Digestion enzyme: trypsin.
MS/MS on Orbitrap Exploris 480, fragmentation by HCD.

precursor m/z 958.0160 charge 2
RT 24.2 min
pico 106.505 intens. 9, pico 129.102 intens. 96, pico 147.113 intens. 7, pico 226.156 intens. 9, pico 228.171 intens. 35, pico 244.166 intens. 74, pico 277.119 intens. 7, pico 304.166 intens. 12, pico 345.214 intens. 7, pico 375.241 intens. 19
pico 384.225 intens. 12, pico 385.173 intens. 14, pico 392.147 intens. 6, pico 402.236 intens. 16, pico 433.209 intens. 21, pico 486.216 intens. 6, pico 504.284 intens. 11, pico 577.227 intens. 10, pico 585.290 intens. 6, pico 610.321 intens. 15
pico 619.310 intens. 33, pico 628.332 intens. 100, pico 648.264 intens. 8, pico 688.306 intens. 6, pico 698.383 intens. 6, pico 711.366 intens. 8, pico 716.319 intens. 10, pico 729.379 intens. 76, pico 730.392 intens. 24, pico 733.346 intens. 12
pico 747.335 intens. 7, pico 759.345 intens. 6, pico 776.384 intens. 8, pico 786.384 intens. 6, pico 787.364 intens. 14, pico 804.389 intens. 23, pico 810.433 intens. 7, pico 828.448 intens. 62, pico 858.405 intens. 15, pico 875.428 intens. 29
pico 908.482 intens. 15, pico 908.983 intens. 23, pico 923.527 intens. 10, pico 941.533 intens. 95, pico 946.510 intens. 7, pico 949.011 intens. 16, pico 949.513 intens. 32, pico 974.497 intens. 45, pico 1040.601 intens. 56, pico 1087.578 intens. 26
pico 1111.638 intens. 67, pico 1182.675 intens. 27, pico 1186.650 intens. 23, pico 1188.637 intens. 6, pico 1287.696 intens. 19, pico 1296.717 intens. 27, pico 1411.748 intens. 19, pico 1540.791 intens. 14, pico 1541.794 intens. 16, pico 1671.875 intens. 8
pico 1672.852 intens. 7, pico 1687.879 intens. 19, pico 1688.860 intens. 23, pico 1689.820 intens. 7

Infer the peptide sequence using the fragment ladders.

Precursor m/z 958.0160, charge 2+, neutral mass 1914.017 Da.

y series, read from the C-terminus, starting from water plus a proton (19.018):
y1 147.113: +128.095 = K
y2 244.166: +97.053 = P
y3 345.214: +101.048 = T
y4 402.236: +57.022 = G
y6 628.332: +226.096 = perhaps E + P (order unknown)
y7 729.379: +101.047 = T
y8 828.448: +99.069 = V
y9 941.533: +113.085 = L/I
y10 1040.601: +99.068 = V
y11 1111.638: +71.037 = A
y12 1182.675: +71.037 = A
y13 1296.717: +114.042 = N
y14 1411.748: +115.031 = D
y15 1540.791: +129.043 = E
Step from the last y ion to MH+: 374.23 = unidentified residues

From the N-terminus, the b series, with one proton (1.007) as its origin:
b2 228.171: +227.164 = perhaps K + V (order unknown)
b3 375.241: +147.070 = F
b4 504.284: +129.043 = E
b5 619.310: +115.026 = D
b7 804.389: +185.079 = perhaps A + N, or G + Q (order unknown)
b8 875.428: +71.039 = A
b9 974.497: +99.069 = V
b10 1087.578: +113.081 = L/I
b11 1186.650: +99.072 = V
b12 1287.696: +101.046 = T
b? 1671.875: +384.179 = unidentified residues
Subtracting water and the last b ion from MH+: 225.14 = perhaps K + P (order unknown)

These singly charged ions give only part of the sequence: (227.164 Da)FEDNAAVLVT(226.096 Da)GTPK. L stands for leucine or isoleucine, which have the same mass.

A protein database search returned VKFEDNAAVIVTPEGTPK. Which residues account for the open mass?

VK accounts for the 227.164 gap (calc. 227.163).
PE accounts for the 226.096 gap (calc. 226.095).
Calculated mass 1914.010 Da; observed 1914.017 Da.

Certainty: 0.99
Peak identities:
129.10,y1-H2O
147.11,y1
226.16,y2-H2O
228.17,b2
244.17,y2
277.12,int(FE)
345.21,y3
375.24,b3
384.23,y4-H2O
385.17,int(TPEG)
392.15,int(FED)
402.24,y4
504.28,b4
610.32,y6-H2O
619.31,b5
628.33,y6
711.37,y7-H2O
729.38,y7
786.38,b7-H2O
787.36,b7-NH3
804.39,b7
810.43,y8-H2O
828.45,y8
858.41,b8-NH3
875.43,b8
908.48,y17++
908.98,y17++ isotope
923.53,y9-H2O
941.53,y9
949.01,p-H2O++
949.51,p-H2O++ isotope
974.50,b9
1040.60,y10
1087.58,b10
1111.64,y11
1182.68,y12
1186.65,b11
1287.70,b12
1296.72,y13
1411.75,y14
1540.79,y15
1541.79,y15 isotope
1671.88,b16